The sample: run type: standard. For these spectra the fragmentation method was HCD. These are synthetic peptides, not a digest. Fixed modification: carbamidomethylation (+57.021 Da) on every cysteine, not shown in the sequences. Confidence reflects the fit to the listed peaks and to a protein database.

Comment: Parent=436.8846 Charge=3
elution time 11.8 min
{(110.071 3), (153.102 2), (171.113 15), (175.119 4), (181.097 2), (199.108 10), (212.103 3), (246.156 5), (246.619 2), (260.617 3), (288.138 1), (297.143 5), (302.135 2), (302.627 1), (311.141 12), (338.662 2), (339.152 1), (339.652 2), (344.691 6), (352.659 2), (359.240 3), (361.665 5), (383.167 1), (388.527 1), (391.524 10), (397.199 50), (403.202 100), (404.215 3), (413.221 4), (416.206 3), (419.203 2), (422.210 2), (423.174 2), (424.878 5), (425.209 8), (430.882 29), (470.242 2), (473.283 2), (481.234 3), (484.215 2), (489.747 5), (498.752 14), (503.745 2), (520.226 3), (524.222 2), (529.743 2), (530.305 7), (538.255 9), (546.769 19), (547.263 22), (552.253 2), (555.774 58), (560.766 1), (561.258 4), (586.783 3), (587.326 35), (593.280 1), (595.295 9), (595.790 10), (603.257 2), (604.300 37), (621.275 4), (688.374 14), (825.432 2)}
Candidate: TPNGNHTGGNIAR
Est. probability: 99%
Mods: none | Molecular formula: C52H85N21O19 | Bond coverage: 12 of 12 | Neutral mass: 1307.632 Da
Assigned peaks:
- y1 +R, 175.119
- y2 +A, 246.156
- y3 +I, 359.240
- y4 +N, 473.283
- y5 +G, 530.305
- y6 +G, 587.326
- y7 +T, 688.374
- y7(2+), 344.691
- y8 +H, 825.432
- y8(2+), 413.221
- y9(2+) +N, 470.242
- y10(2+) +G, 498.752
- y11(2+) +N, 555.774
- y12(2+) +P, 604.300
- y12(3+), 403.202
- b2 +TP, 199.108
- b5 +NGN, 484.215
- b6 +H, 621.275
- b6(2+), 311.141
- b7(2+) +T, 361.665
- y8-H2O(2+), 404.215
- y10-H2O(2+), 489.747
- y11-H2O(2+), 546.769
- y11-NH3(2+), 547.263
- y12-H2O(2+), 595.295
- y12-NH3(2+), 595.790
- b2-H2O, 181.097
- b6-H2O(2+), 302.135
- b6-NH3(2+), 302.627
- b7-H2O(2+), 352.659
- a2, 171.113
- a6, 593.280
- precursor-H2O(3+), 430.882
- PN internal, 212.103
- PNGN internal, 383.167
- NGNH internal, 423.174
- PNGNH internal, 520.226
- immonium H, 110.071